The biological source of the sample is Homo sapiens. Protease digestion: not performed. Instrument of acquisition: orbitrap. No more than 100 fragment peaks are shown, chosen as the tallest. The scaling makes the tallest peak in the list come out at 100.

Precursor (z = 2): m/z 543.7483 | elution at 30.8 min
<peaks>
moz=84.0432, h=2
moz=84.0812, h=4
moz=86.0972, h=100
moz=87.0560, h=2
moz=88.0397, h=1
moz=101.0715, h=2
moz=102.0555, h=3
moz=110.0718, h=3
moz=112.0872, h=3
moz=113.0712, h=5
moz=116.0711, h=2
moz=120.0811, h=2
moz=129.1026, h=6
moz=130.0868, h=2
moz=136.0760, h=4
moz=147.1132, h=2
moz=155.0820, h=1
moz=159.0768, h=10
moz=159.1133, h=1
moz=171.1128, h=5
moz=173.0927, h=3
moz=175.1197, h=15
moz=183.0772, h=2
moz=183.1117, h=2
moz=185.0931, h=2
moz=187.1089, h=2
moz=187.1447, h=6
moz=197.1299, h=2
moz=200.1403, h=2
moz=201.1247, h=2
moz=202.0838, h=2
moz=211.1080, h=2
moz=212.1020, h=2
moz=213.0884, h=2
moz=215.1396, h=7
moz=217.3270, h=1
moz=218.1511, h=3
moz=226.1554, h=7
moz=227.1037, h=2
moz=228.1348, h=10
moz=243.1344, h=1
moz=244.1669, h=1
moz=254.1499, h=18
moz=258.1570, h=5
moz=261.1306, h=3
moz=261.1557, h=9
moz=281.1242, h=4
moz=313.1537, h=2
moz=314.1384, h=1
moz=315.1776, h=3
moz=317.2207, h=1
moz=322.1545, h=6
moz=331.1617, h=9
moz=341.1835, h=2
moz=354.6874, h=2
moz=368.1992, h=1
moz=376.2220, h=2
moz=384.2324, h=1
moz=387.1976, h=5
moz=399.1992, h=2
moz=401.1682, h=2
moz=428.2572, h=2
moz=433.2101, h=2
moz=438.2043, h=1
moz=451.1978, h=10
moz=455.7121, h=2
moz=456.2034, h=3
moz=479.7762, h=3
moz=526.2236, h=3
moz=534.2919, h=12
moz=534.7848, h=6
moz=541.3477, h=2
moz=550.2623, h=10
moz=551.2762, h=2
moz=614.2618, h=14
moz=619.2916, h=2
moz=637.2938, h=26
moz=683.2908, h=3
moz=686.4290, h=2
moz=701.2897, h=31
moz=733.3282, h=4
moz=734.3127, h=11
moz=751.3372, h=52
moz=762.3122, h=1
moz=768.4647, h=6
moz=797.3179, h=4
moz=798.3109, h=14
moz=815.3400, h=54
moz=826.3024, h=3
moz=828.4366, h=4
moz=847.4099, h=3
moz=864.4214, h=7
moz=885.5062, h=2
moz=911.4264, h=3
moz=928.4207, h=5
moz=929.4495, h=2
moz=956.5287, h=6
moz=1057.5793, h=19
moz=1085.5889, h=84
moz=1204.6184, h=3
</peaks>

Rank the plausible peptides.
GTINSYEM[+15.9949]R, probable, 90%; alternatively GTLNSYEM[+15.9949]R, unlikely, 10%
Leucine and isoleucine cannot be told apart here.

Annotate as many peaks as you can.
175.1197 (y1+) | 322.1545 (y2+) | 451.1978 (y3+) | 614.2618 (y4+) | 701.2897 (y5+) | 815.3400 (y6+) | 928.4207 (y7+) | 159.0768 (b2+) | 258.1570 (y2-CH4SO+) | 387.1976 (y3-CH4SO+) | 550.2623 (y4-CH4SO+) | 637.2938 (y5-CH4SO+) | 751.3372 (y6-CH4SO+) | 798.3109 (y6-NH3+) | 864.4214 (y7-CH4SO+) | 455.7121 (y7-H2O++) | 254.1499 (b3-H2O+) | 244.1669 (a3+) | 84.0432 (Imm-E-H2O) | 86.0972 (Imm-L/I) | 87.0560 (Imm-N) | 102.0555 (Imm-E) | 112.0872 (Imm-R-NH3) | 136.0760 (Imm-Y)

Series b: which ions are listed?
b2.

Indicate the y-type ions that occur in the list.
y1, y2, y3, y4, y5, y6 and y7.